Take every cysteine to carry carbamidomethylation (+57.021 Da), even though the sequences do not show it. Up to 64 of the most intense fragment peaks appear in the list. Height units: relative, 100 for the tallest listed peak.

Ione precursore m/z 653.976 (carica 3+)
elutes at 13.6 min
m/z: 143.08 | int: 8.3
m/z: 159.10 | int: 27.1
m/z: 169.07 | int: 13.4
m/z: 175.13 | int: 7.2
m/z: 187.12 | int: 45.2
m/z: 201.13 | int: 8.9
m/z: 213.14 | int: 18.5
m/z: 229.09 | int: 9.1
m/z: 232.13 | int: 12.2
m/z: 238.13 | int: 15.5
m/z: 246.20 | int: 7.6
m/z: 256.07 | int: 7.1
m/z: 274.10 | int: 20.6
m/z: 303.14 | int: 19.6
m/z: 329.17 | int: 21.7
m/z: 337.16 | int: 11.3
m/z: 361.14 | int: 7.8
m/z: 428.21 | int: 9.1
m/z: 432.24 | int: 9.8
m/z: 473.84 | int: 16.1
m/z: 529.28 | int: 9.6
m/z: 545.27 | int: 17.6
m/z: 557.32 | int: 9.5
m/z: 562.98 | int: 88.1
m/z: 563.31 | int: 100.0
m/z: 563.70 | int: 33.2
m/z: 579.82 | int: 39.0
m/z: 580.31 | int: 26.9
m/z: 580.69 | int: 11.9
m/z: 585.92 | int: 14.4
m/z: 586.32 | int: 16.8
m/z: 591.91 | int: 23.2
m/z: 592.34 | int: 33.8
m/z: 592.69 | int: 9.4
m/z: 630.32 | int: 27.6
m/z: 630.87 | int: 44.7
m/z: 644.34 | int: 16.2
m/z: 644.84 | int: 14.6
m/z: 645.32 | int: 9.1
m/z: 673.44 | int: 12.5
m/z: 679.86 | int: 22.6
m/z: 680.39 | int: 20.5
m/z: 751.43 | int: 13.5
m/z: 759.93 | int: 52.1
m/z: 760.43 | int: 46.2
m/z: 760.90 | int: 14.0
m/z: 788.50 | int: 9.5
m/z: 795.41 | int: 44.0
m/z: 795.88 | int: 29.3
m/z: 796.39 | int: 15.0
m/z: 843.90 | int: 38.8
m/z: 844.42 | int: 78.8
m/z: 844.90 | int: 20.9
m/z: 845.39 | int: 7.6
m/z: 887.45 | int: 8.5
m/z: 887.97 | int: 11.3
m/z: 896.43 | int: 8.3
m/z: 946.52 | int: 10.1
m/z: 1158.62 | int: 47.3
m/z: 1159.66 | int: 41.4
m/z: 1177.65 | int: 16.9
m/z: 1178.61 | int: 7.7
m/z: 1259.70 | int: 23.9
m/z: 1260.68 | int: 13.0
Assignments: y1 +R = 175.13 | y2 +Q = 303.14 | y3 +E = 432.24 | y4 +L = 545.27 | y5 +K = 673.44 | y6 +D = 788.50 | y8 +SA = 946.52 | y8²⁺ = 473.84 | y10 +PD = 1158.62 | y10²⁺ = 579.82 | y11 +T = 1259.70 | y11²⁺ = 630.32 | y12²⁺ +V = 679.86 | y13²⁺ +C = 759.93 | y14²⁺ +A = 795.41 | y15²⁺ +P = 843.90 | y15³⁺ = 563.31 | y16²⁺ +S = 887.45 | y16³⁺ = 592.34 | b2 +DA = 187.12 | b3 +S = 274.10 | b13²⁺ = 644.34 | b2-H2O = 169.07 | b3-H2O = 256.07 | a2 = 159.10 | a3 = 246.20 | y10 13C = 1159.66 | y11 13C = 1260.68
Assignment: DASPACVTPDSADKLEQR (confidence 99%)
Chemical formula: C79H130N24O32S; Calculated mass: 1958.9004 Da; Share of listed intensity explained: 50%; Bonds covered: 14 of 17; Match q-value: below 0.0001; Protein: Beta-lactamase domain protein (Nmar_1358, A9A2L5); Residues: 130-147; Species: Nitrosopumilus maritimus; Neutral mass: 1958.906 Da

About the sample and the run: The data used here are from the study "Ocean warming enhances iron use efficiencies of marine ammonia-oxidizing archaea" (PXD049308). Source organism: Nitrosopumilus maritimus SCM1. The protease here was trypsin. Spectrometer: Orbitrap Fusion. The fragment scans are low resolution (about ±0.5 m/z).